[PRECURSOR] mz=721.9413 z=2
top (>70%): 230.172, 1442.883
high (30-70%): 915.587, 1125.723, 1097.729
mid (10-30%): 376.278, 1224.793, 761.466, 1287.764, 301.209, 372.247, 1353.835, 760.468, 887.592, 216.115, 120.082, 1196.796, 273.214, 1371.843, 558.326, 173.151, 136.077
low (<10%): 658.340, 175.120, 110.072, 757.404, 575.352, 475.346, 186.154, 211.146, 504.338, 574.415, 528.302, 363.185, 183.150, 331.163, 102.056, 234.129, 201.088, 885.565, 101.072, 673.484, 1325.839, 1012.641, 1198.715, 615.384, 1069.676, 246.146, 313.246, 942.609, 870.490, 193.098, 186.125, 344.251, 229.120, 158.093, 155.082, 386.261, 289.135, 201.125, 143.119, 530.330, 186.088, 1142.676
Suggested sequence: (tmt)-AAWK(tmt)PIVEA (99%)
Mods: a TMT 6/10/11-plex tag on the N-terminus and a TMT 6/10/11-plex tag on K4
Precursor error: -1.3 ppm
Intensity explained: 60%
Backbone bonds with an ion: 8 of 8
Protein match: Probable extra-cytoplasmic solute receptor (H16_A1883, Q0KAI7)
Position in protein: 302-310
Specificity: one end was not made by the enzyme
Order not shown by the fragments: none
Peak assignments:
230.172,cleaved tag
1442.883,precursor
915.587,b4
1125.723,b6
1097.729,a6
1224.793,b7
301.209,b1
372.247,b2
1353.835,b8
887.592,a4
1196.796,a7
273.214,a1
558.326,b3
528.302,y5
102.056,E immonium
201.088,y2-H2O
885.565,y6
1325.839,a8
1012.641,b5
615.384,AWK(tmt) internal
344.251,a2
530.330,a3
1142.676,y8

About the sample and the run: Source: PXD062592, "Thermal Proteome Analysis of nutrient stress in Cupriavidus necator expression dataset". The sample is from Cupriavidus necator H16. The sample: strain: H16; material: cells. Digestion of the proteins employed trypsin. MS used: Q Exactive. Fragment peaks have been charge-reduced to 1+ wherever their charge could be determined.